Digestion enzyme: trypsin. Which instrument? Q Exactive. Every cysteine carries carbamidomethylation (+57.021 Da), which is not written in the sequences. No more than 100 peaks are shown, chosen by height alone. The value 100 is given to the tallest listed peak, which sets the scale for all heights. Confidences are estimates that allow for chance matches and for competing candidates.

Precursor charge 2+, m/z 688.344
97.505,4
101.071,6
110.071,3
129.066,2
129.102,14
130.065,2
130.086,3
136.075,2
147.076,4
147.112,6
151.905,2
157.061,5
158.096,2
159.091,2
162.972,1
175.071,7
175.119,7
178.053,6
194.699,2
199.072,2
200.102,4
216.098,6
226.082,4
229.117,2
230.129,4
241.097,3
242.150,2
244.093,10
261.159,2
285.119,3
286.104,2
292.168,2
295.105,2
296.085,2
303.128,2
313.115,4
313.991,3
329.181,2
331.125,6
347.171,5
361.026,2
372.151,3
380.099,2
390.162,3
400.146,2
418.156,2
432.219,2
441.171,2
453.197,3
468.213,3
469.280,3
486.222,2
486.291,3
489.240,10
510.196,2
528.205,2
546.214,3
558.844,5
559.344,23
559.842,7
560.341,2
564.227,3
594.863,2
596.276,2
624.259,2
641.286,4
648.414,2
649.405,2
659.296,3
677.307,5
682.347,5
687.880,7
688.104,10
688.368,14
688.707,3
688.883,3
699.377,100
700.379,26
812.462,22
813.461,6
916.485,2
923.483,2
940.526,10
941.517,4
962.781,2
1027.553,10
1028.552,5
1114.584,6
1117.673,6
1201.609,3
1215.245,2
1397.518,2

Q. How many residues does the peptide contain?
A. 13 residues.

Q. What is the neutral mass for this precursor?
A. Mass (neutral) 1374.673 Da, computed as (m/z − 1.00728) × 2.

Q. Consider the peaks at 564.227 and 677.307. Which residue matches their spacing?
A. The spacing of 113.080 matches leucine or isoleucine (L/I), whose residue mass is 113.084.

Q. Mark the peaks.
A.
175.119  y1+
432.219  y3+
489.240  y4+
699.377  y6+
812.462  y7+
940.526  y8+
1027.553  y9+
1114.584  y10+
1201.609  y11+
175.071  b2+
564.227  b6+
677.307  b7+
682.347  y6-NH3+
157.061  b2-H2O+
244.093  b3-H2O+
331.125  b4-H2O+
418.156  b5-H2O+
546.214  b6-H2O+
659.296  b7-H2O+
147.076  a2+
216.098  int(SQ)
242.150  int(QL)
285.119  int(SSQ-H2O)
303.128  int(SSQ)
329.181  int(SQL)
390.162  int(SSSQ)
101.071  imm(Q)
700.379  y6+ isotope
813.461  y7+ isotope
1028.552  y9+ isotope

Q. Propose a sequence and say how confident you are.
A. SSSSSQLPLGQER (firm, 99%)

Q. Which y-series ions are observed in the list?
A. y1, y3, y4, y6, y7, y8, y9, y10 and y11.

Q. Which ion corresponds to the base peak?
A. m/z 699.377 is due to y6+, that is, the last 6 residues (PLGQER), charge 1+.

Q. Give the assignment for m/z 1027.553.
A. m/z 1027.553 is assigned as y9+, that is, the last 9 residues (SQLPLGQER), charge 1+.